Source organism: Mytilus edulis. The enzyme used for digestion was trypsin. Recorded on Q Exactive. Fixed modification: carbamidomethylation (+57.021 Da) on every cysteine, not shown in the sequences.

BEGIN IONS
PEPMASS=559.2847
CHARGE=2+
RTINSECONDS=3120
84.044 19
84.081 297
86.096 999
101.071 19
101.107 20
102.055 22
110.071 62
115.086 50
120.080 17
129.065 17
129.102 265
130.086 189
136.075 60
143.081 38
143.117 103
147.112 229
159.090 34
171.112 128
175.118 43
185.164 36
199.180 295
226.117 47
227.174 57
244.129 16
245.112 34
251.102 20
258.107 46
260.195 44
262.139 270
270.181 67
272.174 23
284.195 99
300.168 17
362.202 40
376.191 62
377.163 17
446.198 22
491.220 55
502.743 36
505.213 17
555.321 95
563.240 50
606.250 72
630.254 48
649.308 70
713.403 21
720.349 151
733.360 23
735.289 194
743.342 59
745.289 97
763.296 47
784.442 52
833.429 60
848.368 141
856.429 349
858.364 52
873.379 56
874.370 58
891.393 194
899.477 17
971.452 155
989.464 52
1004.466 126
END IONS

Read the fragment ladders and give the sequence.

In neutral form, the 2+ precursor at m/z 559.2847 has a mass of 1116.555 Da.

y ions read from the C-terminal end; the starting point is water plus a proton (19.018):
y1 147.112: +128.094 = K
y2 262.139: +115.027 = D
y3 377.163: +115.024 = D
y4 563.240: +186.077 = W
y ion 891.393: +328.153 = a stretch that the mass alone does not identify
y ion 1004.466: +113.073 = L/I
MH+ minus the last y ion: 113.10 = L/I

b ions in order from the N-terminus, measured from a proton (1.007):
b2 227.174: +226.167 = a gap consistent with L/I + L/I
b3 284.195: +57.021 = G
b5 555.321: +271.126 = a gap that could be D + R
b7 856.429: +301.108 = a gap that could be D + W
b8 971.452: +115.023 = D
Delta mass, final b ion to full peptide (MH+ minus water): 128.10 = K

So far the sequence reads LLG[271.126 Da]WDDK, with masses in place of the unread parts. L = Leu or Ile.

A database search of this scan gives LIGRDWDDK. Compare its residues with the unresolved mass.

271.126 Da is RD, whose residues add up to 271.128.
Its calculated mass is 1116.556 Da, and the precursor gives 1116.555.

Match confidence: 99%
Ion assignments:
y(1) +K: 147.112
y(2) +D: 262.139
y(3) +D: 377.163
y(4) +W: 563.240
y(7) +GRD: 891.393
y(7)^2: 446.198
y(8) +I: 1004.466
y(8)^2: 502.743
b(2) +LI: 227.174
b(3) +G: 284.195
b(5) +RD: 555.321
b(7) +WD: 856.429
b(8) +D: 971.452
y(1)-18: 129.102
y(1)-17: 130.086
y(2)-18: 244.129
y(2)-17: 245.112
y(7)-18: 873.379
y(7)-17: 874.370
b(6)-18^2: 362.202
a(2): 199.180
internal IG-28: 143.117
internal IG: 171.112
immonium K-17: 84.081
immonium L/I: 86.096
immonium K: 101.107
immonium W: 159.090